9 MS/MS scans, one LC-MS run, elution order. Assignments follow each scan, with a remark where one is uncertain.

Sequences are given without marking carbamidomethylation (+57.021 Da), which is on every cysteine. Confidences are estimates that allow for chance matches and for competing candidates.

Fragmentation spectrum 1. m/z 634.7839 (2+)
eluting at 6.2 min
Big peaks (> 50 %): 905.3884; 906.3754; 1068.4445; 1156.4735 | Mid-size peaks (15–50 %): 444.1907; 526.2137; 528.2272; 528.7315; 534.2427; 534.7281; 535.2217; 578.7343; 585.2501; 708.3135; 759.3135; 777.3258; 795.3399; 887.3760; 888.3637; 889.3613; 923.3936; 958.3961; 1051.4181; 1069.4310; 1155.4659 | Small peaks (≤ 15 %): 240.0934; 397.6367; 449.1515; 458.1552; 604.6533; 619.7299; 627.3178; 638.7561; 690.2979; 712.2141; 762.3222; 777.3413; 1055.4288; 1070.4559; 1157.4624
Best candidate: none found

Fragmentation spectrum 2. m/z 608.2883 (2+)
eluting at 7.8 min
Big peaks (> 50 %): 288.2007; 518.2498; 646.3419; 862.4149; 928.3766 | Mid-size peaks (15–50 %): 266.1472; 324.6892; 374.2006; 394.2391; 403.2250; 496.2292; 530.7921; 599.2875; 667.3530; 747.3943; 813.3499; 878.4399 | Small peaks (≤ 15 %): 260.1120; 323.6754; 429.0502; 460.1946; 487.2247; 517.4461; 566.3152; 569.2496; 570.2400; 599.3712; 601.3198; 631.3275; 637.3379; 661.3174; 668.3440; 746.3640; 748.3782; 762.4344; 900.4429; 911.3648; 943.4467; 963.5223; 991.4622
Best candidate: [Glu->pyro-Glu]-ELEDTKDDLR - likely
Identified fragments:
| m/z | ion |
|---|---|
| 288.2007 | y(2) |
| 323.6754 | y(5)++ |
| 374.2006 | y(6)++ |
| 403.2250 | y(3) |
| 460.1946 | internal DTKD |
| 487.2247 | y(8)-H2O++ |
| 496.2292 | y(8)++ |
| 518.2498 | y(4) |
| 570.2400 | b(5) |
| 599.2875 | precursor-H2O++ |
| 646.3419 | y(5) |
| 747.3943 | y(6) |
| 813.3499 | b(7) |
| 862.4149 | y(7) |
| 911.3648 | b(8)-NH3 |
| 928.3766 | b(8) |
| 991.4622 | y(8) |

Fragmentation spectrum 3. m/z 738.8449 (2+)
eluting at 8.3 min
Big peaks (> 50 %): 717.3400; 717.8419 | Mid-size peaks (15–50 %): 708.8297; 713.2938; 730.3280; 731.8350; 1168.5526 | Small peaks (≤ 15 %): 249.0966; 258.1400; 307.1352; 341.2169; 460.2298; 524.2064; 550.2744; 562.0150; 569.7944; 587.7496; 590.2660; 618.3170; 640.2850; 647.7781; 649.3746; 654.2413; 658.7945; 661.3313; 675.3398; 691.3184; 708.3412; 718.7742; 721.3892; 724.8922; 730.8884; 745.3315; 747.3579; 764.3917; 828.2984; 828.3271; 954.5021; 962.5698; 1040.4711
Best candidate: HQK[Carbamyl]LVDENYCK - long shot; else [Carbamyl]-HQKLVDENYCK - long shot
Positional isomers that this scan does not fully resolve.
Identified fragments, taking the likeliest candidate:
| m/z | ion |
|---|---|
| 249.0966 | b(2)-NH3 |
| 649.3746 | b(5) |
| 713.2938 | y(5) |
| 730.3280 | precursor-NH3++ |
| 764.3917 | b(6) |
| 828.3271 | y(6) |
| 1040.4711 | y(8) |

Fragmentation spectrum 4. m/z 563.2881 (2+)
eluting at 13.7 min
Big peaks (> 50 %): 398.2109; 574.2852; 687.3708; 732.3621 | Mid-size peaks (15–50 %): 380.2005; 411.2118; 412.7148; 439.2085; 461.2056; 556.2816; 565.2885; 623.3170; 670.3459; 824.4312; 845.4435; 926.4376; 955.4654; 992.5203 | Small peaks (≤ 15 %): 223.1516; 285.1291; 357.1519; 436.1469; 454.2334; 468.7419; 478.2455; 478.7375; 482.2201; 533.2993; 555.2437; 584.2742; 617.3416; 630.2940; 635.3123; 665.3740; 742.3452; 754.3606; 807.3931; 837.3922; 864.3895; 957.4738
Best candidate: VAMHILNN[Deamidated]GR - likely; else VAMHILN[Deamidated]NGR - long shot
Positional isomers that this scan does not fully resolve.
Identified fragments, taking the likeliest candidate:
| m/z | ion |
|---|---|
| 411.2118 | a(4) |
| 412.7148 | y(7)++ |
| 439.2085 | b(4) |
| 461.2056 | y(4) |
| 478.2455 | y(8)++ |
| 574.2852 | y(5) |
| 665.3740 | b(6) |
| 670.3459 | y(6)-NH3 |
| 687.3708 | y(6) |
| 807.3931 | y(7)-NH3 |
| 824.4312 | y(7) |
| 955.4654 | y(8) |

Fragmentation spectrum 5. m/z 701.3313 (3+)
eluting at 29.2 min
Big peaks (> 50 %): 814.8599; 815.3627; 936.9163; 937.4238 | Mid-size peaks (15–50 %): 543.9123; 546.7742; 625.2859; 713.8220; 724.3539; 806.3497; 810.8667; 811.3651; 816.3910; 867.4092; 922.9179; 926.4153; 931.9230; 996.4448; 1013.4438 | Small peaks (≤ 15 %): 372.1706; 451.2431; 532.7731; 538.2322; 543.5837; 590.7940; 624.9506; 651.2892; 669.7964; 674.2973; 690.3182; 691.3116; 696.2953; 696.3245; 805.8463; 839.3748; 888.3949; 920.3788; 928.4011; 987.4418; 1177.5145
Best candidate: TKPFPWGDGNHTLFHNPH - toss-up
Identified fragments:
| m/z | ion |
|---|---|
| 651.2892 | y(5) |
| 806.3497 | y(14)-NH3++ |
| 814.8599 | y(14)++ |
| 815.3627 | y(14)++ iso1 |
| 888.3949 | y(15)++ |
| 928.4011 | y(16)-NH3++ |
| 936.9163 | y(16)++ |
| 937.4238 | y(16)++ iso1 |

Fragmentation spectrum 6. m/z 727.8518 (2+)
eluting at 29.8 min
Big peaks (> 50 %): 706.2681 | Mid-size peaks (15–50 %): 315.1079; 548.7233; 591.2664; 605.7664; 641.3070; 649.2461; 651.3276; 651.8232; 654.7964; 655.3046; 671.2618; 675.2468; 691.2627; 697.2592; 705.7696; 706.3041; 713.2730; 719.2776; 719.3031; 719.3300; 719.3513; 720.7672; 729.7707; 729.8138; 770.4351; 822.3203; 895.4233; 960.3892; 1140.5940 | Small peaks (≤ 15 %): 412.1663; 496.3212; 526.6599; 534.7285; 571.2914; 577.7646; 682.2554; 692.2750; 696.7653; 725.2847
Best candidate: PGCPCLHHHIVK - near certain
Identified fragments:
| m/z | ion |
|---|---|
| 315.1079 | b(3) |
| 412.1663 | b(4) |
| 496.3212 | y(4) |
| 548.7233 | b(9)++ |
| 654.7964 | b(11)++ |
| 719.3513 | precursor-NH3++ |
| 770.4351 | y(6) |
| 822.3203 | b(7) |
| 1140.5940 | y(9) |

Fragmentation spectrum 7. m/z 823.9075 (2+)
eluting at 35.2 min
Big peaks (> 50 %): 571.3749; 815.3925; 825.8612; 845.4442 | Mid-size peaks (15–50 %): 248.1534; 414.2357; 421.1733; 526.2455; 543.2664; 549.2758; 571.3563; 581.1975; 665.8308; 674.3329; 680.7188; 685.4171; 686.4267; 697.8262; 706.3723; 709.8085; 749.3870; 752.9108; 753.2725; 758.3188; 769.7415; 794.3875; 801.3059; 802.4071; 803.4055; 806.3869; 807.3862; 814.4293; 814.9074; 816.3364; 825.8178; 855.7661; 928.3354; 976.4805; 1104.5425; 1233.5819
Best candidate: K[Carbamyl]ELEQMCNPIITK - very likely
Identified fragments:
| m/z | ion |
|---|---|
| 526.2455 | b(4)-NH3 |
| 543.2664 | b(4) |
| 571.3749 | y(5) |
| 685.4171 | y(6) |
| 814.9074 | precursor-H2O++ |
| 815.3925 | precursor-NH3++ |
| 845.4442 | y(7) |
| 976.4805 | y(8) |
| 1104.5425 | y(9) |
| 1233.5819 | y(10) |

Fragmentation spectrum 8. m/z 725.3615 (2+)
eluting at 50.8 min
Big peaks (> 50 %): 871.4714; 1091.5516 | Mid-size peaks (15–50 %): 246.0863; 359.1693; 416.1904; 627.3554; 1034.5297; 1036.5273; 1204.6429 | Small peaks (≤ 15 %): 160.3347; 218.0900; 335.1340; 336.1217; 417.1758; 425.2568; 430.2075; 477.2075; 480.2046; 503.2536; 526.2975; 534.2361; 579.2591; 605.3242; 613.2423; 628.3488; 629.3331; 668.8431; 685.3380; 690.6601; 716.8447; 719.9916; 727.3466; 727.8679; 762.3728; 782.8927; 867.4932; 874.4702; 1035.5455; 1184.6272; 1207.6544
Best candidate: NMLGYFPTTIHR - near certain
Identified fragments:
| m/z | ion |
|---|---|
| 218.0900 | a(2) |
| 246.0863 | b(2) |
| 359.1693 | b(3) |
| 416.1904 | b(4) |
| 425.2568 | y(3) |
| 526.2975 | y(4) |
| 579.2591 | b(5) |
| 627.3554 | y(5) |
| 716.8447 | precursor-NH3++ |
| 871.4714 | y(7) |
| 1034.5297 | y(8) |
| 1091.5516 | y(9) |
| 1204.6429 | y(10) |

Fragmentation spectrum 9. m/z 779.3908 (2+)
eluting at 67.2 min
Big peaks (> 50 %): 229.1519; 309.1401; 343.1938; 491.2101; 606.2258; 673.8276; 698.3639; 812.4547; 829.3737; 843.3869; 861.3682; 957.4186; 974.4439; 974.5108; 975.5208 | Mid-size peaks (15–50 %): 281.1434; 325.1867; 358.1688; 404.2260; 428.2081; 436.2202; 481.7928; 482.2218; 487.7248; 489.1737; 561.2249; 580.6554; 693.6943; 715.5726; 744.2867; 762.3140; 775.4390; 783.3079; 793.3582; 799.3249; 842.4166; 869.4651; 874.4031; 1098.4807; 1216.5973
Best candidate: TISAQNMDILQNPL - very likely
Identified fragments:
| m/z | ion |
|---|---|
| 229.1519 | y(2) |
| 343.1938 | y(3) |
| 489.1737 | internal QNMD |
| 861.3682 | b(8) |
| 957.4186 | b(9)-NH3 |
| 974.4439 | b(9) |

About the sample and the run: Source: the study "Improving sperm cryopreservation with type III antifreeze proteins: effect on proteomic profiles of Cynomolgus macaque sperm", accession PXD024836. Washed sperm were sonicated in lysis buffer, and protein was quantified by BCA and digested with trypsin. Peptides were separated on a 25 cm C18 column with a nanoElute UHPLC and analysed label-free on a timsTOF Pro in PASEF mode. Proteins were cut into peptides with trypsin. MS instrument: timsTOF Pro.